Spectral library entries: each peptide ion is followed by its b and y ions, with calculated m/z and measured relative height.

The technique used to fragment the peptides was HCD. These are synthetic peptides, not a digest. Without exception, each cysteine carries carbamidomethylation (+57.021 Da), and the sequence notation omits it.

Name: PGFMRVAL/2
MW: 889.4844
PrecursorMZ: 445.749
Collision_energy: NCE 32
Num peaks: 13
132.102 5 y1
155.081 14 b2
203.139 2 y2
295.149 7 b5++
302.150 3 b3
344.684 2 b6++
380.202 3 b7++
458.309 3 y4
589.349 13 y5
688.360 2 b6
736.417 25 y6
759.397 3 b7
793.439 100 y7

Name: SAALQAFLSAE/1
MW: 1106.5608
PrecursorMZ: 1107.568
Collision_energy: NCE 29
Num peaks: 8
230.114 53 b3
306.130 26 y3
343.198 49 b4
471.256 41 b5
542.293 100 b6
689.362 83 b7
802.446 33 b8
889.478 21 b9

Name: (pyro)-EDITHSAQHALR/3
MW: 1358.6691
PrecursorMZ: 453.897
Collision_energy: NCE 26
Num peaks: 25
175.119 16 y1
227.066 6 b2
248.653 47 y4++
288.203 25 y2
312.682 4 y5++
340.150 9 b3
348.201 13 y6++
359.240 77 y3
368.667 3 b7++
391.717 82 y7++
441.198 23 b4
460.246 100 y8++
496.299 71 y4
501.225 34 b9++
510.770 75 y9++
536.744 11 b10++
567.312 10 y10++
578.257 14 b5
624.358 13 y5
624.826 4 y11++
665.289 16 b6
695.395 8 y6
736.326 22 b7
782.427 16 y7
864.385 36 b8

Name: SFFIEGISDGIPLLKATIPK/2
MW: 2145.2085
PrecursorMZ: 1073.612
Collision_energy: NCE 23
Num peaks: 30
235.108 2 b2
244.166 100 y2
357.250 8 y3
382.176 17 b3
458.297 3 y4
495.260 7 b4
529.334 11 y5
624.303 12 b5
657.429 6 y6
681.324 15 b6
761.964 16 y15++
794.408 25 b7
826.485 9 y16++
881.440 8 b8
883.027 11 y17++
895.490 6 b17++
952.032 7 b18++
956.561 14 y18++
980.650 66 y9
996.467 15 b9
1000.559 2 b19++
1053.489 10 b10
1093.734 3 y10
1150.756 39 y11
1166.573 29 b11
1265.783 10 y12
1352.815 38 y13
1522.920 12 y15
1651.963 5 y16
1903.057 10 b18

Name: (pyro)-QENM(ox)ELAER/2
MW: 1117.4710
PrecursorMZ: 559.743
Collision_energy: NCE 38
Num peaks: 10
175.119 51 y1
241.082 15 b2
304.162 28 y2
355.125 46 b3
375.199 100 y3
488.283 61 y4
502.160 23 b4
617.325 43 y5
631.203 4 b5
764.361 3 y6

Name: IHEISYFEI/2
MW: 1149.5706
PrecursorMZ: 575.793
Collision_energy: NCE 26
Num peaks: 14
132.102 59 y1
251.150 8 b2
261.145 19 y2
372.190 2 b6++
380.193 21 b3
408.213 5 y3
445.724 7 b7++
493.277 17 b4
510.245 5 b8++
571.276 1 y4
580.309 16 b5
743.372 85 b6
890.441 88 b7
1019.483 100 b8

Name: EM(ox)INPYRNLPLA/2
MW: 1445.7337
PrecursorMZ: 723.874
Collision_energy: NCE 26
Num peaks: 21
203.139 5 y2
277.085 29 b2
300.192 100 y3
390.169 8 b3
413.276 4 y4
472.272 4 y8++
504.212 8 b4
517.740 12 b8++
529.293 2 y9++
574.282 24 b9++
585.835 1 y10++
622.808 19 b10++
679.350 7 b11++
683.420 5 y6
846.483 3 y7
920.429 4 b7
943.536 80 y8
1034.472 8 b8
1057.579 34 y9
1147.556 93 b9
1170.663 26 y10

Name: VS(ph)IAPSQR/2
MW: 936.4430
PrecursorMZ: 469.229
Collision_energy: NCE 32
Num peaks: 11
175.119 7 y1
244.135 22 y4++
267.074 6 b2
279.653 7 y5++
303.178 2 y2
380.158 2 b3
390.210 6 y3
487.262 100 y4
558.299 55 y5
671.383 17 y6
838.382 4 y7

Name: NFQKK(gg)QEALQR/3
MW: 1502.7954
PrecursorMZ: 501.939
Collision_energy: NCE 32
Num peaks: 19
175.119 27 y1
208.634 3 y3++
244.153 2 y4++
262.119 20 b2
303.178 35 y2
372.704 3 y6++
380.709 4 b5++
390.177 8 b3
416.262 61 y3
487.299 100 y4
493.773 14 y7++
557.820 60 y8++
616.341 93 y5
621.849 35 y9++
695.383 31 y10++
744.400 76 y6
760.410 4 b5
986.538 26 y7
1114.633 3 y8

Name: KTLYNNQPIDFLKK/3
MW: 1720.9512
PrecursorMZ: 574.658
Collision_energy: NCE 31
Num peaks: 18
147.113 12 y1
275.208 8 y2
310.674 1 b5++
367.695 20 b6++
388.292 4 y3
430.766 33 y7++
431.725 7 b7++
535.360 11 y4
620.340 30 b5
650.387 35 y5
667.841 2 b11++
690.370 4 y11++
734.383 24 b6
763.471 17 y6
860.524 100 y7
862.442 17 b7
988.583 2 y8
1102.625 2 y9

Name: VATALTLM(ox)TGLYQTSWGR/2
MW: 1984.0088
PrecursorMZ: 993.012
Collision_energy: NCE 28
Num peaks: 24
171.113 13 b2
175.119 15 y1
232.140 53 y2
272.160 26 b3
343.198 37 b4
418.220 30 y3
456.282 35 b5
505.252 41 y4
557.329 28 b6
606.299 48 y5
670.413 12 b7
734.358 64 y6
817.449 38 b8
897.421 78 y7
918.496 13 b9
975.518 26 b10
1010.505 23 y8
1067.527 100 y9
1088.602 12 b11
1168.575 98 y10
1315.610 86 y11
1428.694 46 y12
1529.742 55 y13
1642.826 6 y14